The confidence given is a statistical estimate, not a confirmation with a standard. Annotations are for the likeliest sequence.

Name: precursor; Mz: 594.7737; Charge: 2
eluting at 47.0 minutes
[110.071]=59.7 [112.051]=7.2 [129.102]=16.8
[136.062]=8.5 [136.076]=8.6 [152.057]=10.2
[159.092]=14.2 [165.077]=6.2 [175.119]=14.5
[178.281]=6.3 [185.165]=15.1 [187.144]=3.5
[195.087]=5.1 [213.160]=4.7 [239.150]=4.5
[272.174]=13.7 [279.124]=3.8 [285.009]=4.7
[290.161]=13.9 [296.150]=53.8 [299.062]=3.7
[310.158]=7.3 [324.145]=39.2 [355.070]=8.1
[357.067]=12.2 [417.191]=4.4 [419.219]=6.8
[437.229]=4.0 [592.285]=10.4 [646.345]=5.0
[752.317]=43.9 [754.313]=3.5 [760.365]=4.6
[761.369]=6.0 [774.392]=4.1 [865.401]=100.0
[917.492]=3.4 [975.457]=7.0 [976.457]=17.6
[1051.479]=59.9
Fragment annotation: y7 (865.401), y8 (1051.479), imm. H (110.071), a2 (296.150), y6 (752.317), b2 (324.145), y1 (175.119), imm. W (159.092), y5 (592.285), b3-H2O (419.219), y3-NH3 (417.191), b3 (437.229)
Leading candidate: HWIC(cam)SAC(cam)VR [0.99]
Modifications: carbamidomethylation on C4 and carbamidomethylation on C7; Precursor neutral mass: 1187.533 Da; Order taken from the database: S5-V8

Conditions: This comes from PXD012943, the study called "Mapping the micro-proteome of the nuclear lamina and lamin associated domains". The biological source of the sample is Mus musculus. The peptides result from digestion with trypsin. Run on LTQ Orbitrap, fragmented with HCD.